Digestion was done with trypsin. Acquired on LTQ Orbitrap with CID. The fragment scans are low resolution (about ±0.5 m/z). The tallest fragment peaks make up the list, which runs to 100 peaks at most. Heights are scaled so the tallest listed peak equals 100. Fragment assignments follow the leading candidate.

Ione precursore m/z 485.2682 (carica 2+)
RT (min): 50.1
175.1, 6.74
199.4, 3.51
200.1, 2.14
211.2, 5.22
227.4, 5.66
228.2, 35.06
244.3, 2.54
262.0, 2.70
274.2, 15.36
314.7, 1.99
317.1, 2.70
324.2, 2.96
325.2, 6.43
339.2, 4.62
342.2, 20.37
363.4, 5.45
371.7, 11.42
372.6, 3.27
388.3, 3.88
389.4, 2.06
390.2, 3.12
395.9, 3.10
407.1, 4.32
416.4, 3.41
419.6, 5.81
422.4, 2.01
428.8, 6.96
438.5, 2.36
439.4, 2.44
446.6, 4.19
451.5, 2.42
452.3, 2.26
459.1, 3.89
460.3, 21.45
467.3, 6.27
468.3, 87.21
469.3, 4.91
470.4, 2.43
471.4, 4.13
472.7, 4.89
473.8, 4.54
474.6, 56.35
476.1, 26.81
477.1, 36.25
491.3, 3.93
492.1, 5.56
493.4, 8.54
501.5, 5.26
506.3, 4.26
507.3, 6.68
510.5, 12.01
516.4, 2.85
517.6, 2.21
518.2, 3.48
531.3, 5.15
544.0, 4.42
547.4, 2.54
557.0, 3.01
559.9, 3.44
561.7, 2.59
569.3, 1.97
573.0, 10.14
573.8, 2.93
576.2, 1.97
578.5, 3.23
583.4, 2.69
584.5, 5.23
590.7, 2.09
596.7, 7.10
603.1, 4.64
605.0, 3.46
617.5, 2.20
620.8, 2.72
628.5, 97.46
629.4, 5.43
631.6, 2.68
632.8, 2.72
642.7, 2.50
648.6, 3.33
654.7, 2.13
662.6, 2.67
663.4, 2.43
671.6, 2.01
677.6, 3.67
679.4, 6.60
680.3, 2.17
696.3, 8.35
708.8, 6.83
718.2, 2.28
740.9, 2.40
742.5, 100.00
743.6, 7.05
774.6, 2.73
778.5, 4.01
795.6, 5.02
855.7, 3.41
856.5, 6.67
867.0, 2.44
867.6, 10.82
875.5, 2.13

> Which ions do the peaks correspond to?
742.5: y6
628.5: y5
228.2: b2
476.1: prec-18^2+
460.3: y3
342.2: b3
274.2: y2
510.5: b5
371.7: y6^2+
493.4: b5-17
696.3: b6
743.6: y6 13C
175.1: y1
856.5: y7
679.4: b6-17
325.2: b3-17
629.4: y5 13C
211.2: b2-17
324.2: b3-18
439.4: b4
680.3: b6-17 13C

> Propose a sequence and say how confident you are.
INNPAWVR
Confidence: 99%